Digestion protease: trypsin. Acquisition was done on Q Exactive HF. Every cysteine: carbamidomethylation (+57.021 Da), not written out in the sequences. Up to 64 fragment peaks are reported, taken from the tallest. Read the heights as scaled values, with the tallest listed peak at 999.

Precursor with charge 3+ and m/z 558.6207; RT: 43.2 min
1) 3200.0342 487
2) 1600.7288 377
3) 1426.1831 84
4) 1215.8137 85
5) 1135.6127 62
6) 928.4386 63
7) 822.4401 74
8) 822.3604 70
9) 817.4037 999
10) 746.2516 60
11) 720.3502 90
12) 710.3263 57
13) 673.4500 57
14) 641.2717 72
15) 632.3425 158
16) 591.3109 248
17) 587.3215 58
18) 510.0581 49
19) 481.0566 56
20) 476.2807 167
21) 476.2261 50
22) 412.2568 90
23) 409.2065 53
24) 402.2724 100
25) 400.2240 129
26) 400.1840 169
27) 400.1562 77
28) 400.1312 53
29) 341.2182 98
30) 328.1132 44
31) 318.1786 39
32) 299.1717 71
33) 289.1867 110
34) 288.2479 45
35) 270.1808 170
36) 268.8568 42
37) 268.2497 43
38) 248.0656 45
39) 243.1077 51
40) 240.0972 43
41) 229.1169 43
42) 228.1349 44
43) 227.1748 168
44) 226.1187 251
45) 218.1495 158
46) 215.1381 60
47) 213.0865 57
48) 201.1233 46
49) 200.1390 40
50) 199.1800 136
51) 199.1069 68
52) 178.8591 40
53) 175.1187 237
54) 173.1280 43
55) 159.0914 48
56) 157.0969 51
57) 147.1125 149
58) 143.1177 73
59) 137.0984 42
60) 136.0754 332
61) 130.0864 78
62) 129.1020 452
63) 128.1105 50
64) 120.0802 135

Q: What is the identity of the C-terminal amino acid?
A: Arginine, symbol R.

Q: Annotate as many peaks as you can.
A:
y7: 817.4037
imm(Y): 136.0754
y5: 591.3109
y1: 175.1187
b2: 227.1748
y4: 476.2807
b5: 632.3425
a2: 199.1800
y6: 720.3502
y8-NH3: 928.4386
y7++: 409.2065

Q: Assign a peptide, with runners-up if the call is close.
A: LLQNYPQPEDTTVR
Certainty: almost certain, 99%

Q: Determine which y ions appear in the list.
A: y1, y4, y5, y6 and y7.